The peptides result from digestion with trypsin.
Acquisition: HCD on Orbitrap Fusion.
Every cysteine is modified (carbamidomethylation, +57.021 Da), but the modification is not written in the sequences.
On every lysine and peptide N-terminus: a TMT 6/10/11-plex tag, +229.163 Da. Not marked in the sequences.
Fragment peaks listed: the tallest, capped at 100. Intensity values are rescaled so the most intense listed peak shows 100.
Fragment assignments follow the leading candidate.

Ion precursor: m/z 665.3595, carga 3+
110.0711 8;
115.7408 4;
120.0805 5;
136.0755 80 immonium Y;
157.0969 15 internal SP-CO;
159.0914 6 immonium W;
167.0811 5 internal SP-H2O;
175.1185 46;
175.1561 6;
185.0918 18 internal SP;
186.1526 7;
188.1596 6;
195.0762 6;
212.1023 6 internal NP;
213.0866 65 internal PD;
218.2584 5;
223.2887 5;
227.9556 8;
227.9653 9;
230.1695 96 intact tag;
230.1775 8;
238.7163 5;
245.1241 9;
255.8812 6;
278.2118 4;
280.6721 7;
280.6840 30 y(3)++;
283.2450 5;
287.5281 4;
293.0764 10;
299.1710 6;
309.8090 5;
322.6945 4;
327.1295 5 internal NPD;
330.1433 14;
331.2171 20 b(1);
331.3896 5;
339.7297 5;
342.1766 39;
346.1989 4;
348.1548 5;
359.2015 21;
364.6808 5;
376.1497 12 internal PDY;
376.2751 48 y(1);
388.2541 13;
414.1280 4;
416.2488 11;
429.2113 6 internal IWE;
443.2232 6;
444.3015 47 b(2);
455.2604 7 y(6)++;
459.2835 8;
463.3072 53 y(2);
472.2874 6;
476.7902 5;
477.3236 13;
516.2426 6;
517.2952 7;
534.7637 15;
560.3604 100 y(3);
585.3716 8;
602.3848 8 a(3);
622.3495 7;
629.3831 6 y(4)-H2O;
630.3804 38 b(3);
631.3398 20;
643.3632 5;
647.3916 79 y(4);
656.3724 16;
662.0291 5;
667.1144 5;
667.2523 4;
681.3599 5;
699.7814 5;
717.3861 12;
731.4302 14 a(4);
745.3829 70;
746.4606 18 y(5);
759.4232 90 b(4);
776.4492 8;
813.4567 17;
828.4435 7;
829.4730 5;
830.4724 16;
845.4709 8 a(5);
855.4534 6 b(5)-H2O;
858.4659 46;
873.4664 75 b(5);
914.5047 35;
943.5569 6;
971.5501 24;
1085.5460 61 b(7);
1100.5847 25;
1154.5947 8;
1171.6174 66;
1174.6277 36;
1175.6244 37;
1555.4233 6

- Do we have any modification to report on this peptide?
  None.

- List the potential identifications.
  TIWENPDYVSPSK, 0.99